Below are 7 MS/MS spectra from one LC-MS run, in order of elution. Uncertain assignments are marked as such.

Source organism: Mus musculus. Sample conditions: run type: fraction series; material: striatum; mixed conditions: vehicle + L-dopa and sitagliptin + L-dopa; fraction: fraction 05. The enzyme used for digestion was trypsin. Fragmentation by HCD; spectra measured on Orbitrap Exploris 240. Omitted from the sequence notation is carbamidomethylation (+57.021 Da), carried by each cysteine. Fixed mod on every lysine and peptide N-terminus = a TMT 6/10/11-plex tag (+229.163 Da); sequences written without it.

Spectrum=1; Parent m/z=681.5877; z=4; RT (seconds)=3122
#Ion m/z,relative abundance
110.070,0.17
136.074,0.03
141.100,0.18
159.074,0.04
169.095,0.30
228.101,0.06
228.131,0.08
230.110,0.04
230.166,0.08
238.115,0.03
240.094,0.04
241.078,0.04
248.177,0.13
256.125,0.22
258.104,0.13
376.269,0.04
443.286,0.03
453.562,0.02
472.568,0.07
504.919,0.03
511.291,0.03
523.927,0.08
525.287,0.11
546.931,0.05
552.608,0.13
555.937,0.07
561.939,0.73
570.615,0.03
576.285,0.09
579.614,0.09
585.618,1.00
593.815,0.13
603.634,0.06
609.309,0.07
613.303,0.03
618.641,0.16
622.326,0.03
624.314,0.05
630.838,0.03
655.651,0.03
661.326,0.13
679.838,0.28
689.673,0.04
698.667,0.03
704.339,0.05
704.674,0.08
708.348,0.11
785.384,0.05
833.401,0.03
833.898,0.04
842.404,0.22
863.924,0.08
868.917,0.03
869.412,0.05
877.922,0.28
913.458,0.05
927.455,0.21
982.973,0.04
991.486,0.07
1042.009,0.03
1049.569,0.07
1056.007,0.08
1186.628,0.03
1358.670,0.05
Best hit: HGSM[+15.9949]VSLVSGASGYSATSTSSFK as its M+1 isotope (confidence 0.40)
Observed mass: 2722.322 Da (M+1 peak)
Assignments:
110.07 Imm-H
136.07 Imm-Y
230.17 tag ion
376.27 y1
679.84 b12++
708.35 b13++
833.40 b15++
833.90 y15++
868.92 b16++
869.41 b16++ isotope
1358.67 b12

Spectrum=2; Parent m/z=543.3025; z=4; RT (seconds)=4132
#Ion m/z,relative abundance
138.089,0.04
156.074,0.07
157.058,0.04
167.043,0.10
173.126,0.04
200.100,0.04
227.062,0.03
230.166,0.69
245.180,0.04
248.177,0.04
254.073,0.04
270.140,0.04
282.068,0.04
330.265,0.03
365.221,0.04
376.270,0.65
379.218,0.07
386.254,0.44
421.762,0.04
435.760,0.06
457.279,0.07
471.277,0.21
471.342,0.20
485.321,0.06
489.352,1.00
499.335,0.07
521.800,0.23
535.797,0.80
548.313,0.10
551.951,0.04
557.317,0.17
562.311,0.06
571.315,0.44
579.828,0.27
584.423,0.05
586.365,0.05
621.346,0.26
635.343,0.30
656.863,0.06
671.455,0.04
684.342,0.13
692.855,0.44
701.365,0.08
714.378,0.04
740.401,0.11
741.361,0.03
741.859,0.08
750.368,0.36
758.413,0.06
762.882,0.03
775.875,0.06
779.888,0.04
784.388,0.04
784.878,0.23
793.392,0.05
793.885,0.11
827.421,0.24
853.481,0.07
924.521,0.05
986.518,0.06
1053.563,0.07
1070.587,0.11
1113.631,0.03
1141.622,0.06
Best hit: unassigned
Observed mass: 2169.181 Da

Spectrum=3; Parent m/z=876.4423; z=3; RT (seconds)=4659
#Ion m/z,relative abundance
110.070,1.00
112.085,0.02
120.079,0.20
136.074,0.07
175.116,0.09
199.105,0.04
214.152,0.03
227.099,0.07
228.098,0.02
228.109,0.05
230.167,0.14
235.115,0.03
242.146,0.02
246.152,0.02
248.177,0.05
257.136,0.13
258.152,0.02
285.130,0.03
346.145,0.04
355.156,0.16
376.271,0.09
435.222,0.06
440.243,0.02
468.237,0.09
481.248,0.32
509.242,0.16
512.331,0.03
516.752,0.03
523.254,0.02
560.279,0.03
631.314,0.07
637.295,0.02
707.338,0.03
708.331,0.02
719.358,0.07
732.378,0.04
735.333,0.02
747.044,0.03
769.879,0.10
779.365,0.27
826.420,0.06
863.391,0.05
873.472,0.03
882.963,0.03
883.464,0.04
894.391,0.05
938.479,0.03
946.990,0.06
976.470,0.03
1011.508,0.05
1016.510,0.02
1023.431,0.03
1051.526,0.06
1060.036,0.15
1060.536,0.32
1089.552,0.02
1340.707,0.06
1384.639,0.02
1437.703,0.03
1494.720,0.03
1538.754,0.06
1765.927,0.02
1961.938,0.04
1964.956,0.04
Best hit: unidentified
Observed mass: 2626.305 Da

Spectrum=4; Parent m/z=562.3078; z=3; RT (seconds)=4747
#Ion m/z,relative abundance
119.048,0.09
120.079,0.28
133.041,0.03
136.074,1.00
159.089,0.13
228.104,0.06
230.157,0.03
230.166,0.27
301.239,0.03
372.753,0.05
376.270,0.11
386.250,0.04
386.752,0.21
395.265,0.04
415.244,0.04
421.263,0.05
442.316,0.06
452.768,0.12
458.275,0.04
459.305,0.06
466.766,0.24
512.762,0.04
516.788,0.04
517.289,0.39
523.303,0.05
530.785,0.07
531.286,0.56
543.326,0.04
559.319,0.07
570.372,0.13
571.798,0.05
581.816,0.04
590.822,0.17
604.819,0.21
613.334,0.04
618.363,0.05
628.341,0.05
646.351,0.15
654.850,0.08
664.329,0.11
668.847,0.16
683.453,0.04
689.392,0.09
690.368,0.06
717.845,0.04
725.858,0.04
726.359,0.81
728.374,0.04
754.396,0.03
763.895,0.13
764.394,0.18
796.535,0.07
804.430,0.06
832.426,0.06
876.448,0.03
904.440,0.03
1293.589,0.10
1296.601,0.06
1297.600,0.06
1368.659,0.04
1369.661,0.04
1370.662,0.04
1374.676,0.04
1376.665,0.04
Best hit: no reliable match
Observed mass: 1683.902 Da

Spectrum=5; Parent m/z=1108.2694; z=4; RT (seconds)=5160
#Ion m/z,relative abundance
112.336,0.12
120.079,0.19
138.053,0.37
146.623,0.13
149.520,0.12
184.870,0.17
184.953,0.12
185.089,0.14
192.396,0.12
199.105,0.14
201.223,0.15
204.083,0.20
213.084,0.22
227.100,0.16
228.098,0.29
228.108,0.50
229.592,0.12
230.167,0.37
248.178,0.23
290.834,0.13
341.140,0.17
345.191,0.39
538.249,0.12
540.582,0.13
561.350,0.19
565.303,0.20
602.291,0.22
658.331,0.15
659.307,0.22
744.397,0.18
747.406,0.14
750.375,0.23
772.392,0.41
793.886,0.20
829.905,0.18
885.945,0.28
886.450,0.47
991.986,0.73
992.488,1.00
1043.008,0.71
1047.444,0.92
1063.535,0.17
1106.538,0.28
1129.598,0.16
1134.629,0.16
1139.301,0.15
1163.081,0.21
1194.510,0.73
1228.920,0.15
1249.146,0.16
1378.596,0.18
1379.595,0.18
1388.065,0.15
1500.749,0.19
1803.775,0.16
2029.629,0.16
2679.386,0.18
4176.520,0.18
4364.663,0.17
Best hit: N[+0.9840]QEGLCDFPSPENSQGILQTPDIASPSADRPEGEGQK as its M+2 isotope (confidence 0.90)
Modifications: deamidation on N1
Chemical formula: C181[13C]8H297N49[15N]2O69S
Calculated mass: 4427.1229 Da
Intensity explained: 56%
Observed mass: 4429.048 Da (M+2 peak)
Assignments:
120.08 Imm-F
230.17 tag ion
341.14 PEN internal
345.19 b1
561.35 y3
565.30 y8++
602.29 b3
658.33 y10++
659.31 b4
744.40 a5
747.41 y5
750.38 y12++
772.39 b5
793.89 y13++
885.95 y15++
886.45 y15++ isotope
991.99 y17++
992.49 y17++ isotope
1047.44 b7
1106.54 y19++
1129.60 y8
1163.08 y20++
1194.51 b8
1378.60 b10
1379.60 b10 isotope

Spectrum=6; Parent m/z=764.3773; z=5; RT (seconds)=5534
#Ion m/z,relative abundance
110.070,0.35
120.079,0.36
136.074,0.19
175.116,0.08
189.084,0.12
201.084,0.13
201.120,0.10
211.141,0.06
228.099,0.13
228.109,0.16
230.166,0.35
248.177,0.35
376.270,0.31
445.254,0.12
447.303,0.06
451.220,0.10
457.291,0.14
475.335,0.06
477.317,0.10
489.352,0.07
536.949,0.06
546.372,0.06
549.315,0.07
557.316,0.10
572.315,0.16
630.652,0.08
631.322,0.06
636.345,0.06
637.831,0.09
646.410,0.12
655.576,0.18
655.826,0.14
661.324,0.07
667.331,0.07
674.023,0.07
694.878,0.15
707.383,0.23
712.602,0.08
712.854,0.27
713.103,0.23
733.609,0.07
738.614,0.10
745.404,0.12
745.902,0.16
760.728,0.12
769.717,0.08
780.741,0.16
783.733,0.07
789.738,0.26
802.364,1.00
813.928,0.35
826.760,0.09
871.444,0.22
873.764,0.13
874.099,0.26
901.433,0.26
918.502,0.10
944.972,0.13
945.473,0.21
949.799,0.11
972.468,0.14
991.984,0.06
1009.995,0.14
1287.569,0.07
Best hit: GAVDDDVAEADIISTVEFN[+0.9840]HSGELLATGDKGGR (confidence 0.40)
Observed mass: 3816.850 Da
Assignments:
110.07 Imm-H
120.08 Imm-F
175.12 y1
230.17 tag ion
457.29 b3
572.32 b4
646.41 y4
745.40 y13++
745.90 y13++ isotope
802.36 b6
813.93 y14++
871.44 y15++
901.43 b7
944.97 y16++
945.47 y16++ isotope
972.47 b8
1287.57 b11

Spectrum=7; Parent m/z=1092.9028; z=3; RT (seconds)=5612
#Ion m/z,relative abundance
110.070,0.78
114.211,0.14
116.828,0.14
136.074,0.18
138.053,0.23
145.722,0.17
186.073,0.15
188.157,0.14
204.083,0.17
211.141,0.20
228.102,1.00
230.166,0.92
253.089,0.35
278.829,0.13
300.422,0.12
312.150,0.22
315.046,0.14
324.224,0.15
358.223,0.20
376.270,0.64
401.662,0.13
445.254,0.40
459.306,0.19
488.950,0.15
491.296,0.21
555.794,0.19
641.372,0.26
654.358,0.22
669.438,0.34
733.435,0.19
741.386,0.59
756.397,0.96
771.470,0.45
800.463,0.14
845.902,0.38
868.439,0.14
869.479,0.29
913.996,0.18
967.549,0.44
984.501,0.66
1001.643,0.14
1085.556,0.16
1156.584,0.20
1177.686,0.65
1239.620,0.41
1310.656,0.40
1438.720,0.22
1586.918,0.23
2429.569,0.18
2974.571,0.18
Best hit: QSPVDIDTAT[-18.0106]AQHDPALQPLLISYDK (confidence 0.85)
Modifications: dehydration on T10
Chemical formula: C141[13C]8H236N34[15N]2O46
Calculated mass: 3275.7444 Da
Mass error: -17.6 ppm
Intensity explained: 67%
Observed mass: 3275.687 Da
Assignments:
110.07 Imm-H
136.07 Imm-Y
211.14 PL internal
230.17 tag ion
253.09 HD internal
312.15 PVD internal
324.22 PLL internal
358.22 b1
376.27 y1
445.25 b2
491.30 y2
641.37 b4
654.36 y3
741.39 y4
756.40 b5
845.90 b14++
869.48 b6
967.55 y6
984.50 b7
1085.56 b8
1156.58 b9
1177.69 y8
1239.62 b10
1310.66 b11
1438.72 b12
1586.92 y12